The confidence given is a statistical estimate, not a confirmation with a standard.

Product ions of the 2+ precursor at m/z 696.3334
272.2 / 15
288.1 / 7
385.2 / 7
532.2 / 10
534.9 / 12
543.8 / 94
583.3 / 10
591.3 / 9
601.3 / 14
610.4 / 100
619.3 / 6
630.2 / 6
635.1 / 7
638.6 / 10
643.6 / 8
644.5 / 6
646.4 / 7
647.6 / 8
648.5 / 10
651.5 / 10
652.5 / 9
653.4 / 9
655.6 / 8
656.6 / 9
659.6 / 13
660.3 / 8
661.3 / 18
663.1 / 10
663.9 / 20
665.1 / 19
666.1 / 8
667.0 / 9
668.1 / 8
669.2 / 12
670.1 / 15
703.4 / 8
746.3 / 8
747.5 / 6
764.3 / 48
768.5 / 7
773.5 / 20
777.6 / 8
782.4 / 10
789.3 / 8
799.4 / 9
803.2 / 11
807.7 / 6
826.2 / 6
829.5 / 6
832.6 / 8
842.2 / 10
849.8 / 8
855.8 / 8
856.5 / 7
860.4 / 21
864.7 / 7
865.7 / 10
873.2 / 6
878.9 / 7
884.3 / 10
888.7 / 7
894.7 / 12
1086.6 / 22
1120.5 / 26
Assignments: 272.2 y2+, 610.4 y5+, 773.5 y6+, 860.4 y7+, 1086.6 y9+, 543.8 y9++, 532.2 b4+, 619.3 b5+, 782.4 b6+, 1120.5 b9+, 288.1 b2-H2O+, 601.3 b5-H2O+, 764.3 b6-H2O+
Assignment: [+27.9949]-NYPESYPQLPR (prob. 85%)
Mods: formylation on the N-terminus
Chemical formula: C63H90N16O20
Monoisotopic mass: 1390.6517 Da
Precursor error: +0.4 ppm
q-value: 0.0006
Observed mass: 1390.652 Da
Residues the ladder does not order: N1-Y2, P3-E4, P7-L9, P10-R11

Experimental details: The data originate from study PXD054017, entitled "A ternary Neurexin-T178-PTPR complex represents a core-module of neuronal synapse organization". Organisms in this study: Mus musculus and Rattus norvegicus. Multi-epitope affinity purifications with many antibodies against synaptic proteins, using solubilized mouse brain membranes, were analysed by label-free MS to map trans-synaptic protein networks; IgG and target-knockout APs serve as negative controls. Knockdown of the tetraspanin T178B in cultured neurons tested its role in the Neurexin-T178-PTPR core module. Sample details: material: brain membrane fraction; treatment: affinity purification with anti-RTN4R; method: Orbitrap Elite, CID top10. Digestion was done with trypsin. Fragment masses are of low resolution, good to about 0.5 m/z.